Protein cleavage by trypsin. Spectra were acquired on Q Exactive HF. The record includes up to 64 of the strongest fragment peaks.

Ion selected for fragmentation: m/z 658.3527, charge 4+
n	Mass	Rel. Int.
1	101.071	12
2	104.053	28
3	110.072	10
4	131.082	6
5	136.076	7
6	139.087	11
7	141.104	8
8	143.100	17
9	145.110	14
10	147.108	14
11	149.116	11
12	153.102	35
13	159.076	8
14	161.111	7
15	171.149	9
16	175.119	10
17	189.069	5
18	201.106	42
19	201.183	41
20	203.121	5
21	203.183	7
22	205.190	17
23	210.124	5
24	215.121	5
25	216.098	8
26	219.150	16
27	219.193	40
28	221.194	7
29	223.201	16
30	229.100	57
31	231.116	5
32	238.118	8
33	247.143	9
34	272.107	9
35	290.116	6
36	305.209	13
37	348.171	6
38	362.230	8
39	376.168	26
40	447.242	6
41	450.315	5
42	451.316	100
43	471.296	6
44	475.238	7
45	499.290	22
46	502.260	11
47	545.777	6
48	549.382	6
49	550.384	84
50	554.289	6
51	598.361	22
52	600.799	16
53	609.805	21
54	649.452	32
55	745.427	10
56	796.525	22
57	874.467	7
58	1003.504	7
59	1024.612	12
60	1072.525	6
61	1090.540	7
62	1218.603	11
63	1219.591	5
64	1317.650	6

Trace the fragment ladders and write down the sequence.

Precursor record: m/z 658.3527 | charge 4+ | neutral mass 2629.382 Da.

Beginning at water plus a proton (19.018), read the y ions from the C-terminus:
y1 451.316: +432.298 = K(+304.21)
y2 550.384: +99.068 = V
y3 649.452: +99.068 = V
y4 796.525: +147.073 = F
y6 1024.612: +228.087 = tentatively M + P, or N + N, order unknown
The gap from the last y ion to the whole peptide (MH+) is 1605.78, which corresponds to residues not identified by this step

b ladder, starting at 1.007 for a proton, read from the N-terminus:
b1 362.230: +361.223 = G with the terminal +304.21
b2 499.290: +137.060 = H
b3 598.361: +99.071 = V
b4 745.427: +147.066 = F
b5 874.467: +129.040 = E
b6 1003.504: +129.037 = E
b7 1090.540: +87.036 = S
b8 1218.603: +128.063 = Q

The complement of y 1024.612 lies 388.18 from b 1218.603: residues not identified by this step

That gives (+304.21)-GHVFEESQ<388.18><228.087>FVVK(+304.21); these steps do not settle the rest.

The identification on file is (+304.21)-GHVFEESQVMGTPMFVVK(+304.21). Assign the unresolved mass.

VMGT accounts for the 388.18 gap (calc. 388.178).
PM accounts for the 228.087 gap (calc. 228.093).
Total: 2629.386 Da calculated, 2629.382 Da from the precursor.

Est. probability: 99%
Fragment matches: {"101.071": "imm. Q", "104.053": "imm. M", "110.072": "imm. H", "131.082": "int GT-CO", "159.076": "int GT", "189.069": "int MG", "201.106": "int PM-CO", "203.121": "int VM-CO", "216.098": "int SQ", "219.150": "int VF-CO", "229.100": "int PM", "231.116": "int VM", "247.143": "int VF", "272.107": "int MGT-H2O", "290.116": "int MGT", "305.209": "tag ion", "362.230": "b1", "376.168": "int PMF", "451.316": "y1", "471.296": "a2", "475.238": "int PMFV", "499.290": "b2", "502.260": "b6 2+", "545.777": "b7 2+", "550.384": "y2", "598.361": "b3", "600.799": "b8-H2O 2+", "609.805": "b8 2+", "649.452": "y3", "745.427": "b4", "796.525": "y4", "874.467": "b5", "1003.504": "b6", "1024.612": "y6", "1072.525": "b7-H2O", "1090.540": "b7", "1218.603": "b8"}